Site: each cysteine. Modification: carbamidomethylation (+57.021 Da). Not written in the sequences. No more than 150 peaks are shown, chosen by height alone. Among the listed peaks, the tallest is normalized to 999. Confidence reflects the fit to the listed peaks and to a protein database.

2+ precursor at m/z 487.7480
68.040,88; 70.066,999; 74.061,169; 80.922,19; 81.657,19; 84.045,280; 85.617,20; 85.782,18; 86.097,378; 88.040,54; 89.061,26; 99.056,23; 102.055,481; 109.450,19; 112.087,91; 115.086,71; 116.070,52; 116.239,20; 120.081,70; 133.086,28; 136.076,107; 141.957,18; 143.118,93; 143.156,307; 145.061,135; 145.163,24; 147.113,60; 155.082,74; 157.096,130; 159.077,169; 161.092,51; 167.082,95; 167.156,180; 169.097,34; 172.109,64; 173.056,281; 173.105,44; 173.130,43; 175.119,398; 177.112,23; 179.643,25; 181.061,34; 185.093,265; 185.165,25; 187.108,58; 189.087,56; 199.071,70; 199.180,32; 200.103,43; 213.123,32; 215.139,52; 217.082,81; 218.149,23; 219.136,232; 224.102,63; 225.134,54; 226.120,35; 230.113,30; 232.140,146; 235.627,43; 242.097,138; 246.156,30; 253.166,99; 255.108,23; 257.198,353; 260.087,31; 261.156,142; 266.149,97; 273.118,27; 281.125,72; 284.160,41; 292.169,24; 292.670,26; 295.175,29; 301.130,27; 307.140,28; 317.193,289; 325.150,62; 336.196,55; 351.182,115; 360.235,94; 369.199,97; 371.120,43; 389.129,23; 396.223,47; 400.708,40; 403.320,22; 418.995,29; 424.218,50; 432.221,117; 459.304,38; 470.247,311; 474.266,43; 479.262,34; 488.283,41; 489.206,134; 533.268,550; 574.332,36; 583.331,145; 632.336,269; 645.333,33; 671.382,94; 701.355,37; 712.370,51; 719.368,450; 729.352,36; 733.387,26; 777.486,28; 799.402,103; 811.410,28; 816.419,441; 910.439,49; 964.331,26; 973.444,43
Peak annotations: 175.119: y(1)+ +R, 246.156: y(2)+ +A, 317.193: y(3)+ +A, 432.221: y(4)+ +D, 533.268: y(5)+ +T, 632.336: y(6)+ +V, 719.368: y(7)+ +S, 816.419: y(8)+ +P, 159.077: b(2)+ +TG, 701.355: y(7)-H2O+, 351.182: y(7)-H2O++, 799.402: y(8)-NH3+, 325.150: b(4)-H2O+, 424.218: b(5)-H2O+, 74.061: a(1)+, 266.149: internal-PSV-H2O, 284.160: internal-PSV, 70.066: P immonium, 88.040: D immonium, 112.087: R-NH3 immonium
Best hit: TGPSVTDAAR
Estimated probability: 99%
Also possible: n/a
Modifications: none | Elemental formula: C39H67N13O16 | Calculated mass: 973.4829 Da | Mass error: -1.5 ppm | Intensity explained: 38% | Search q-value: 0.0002 | Precursor neutral mass: 973.481 Da

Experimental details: Sample conditions: organism: Physcomitrella patens. Proteolytic enzyme: trypsin. Recorded on Q Exactive.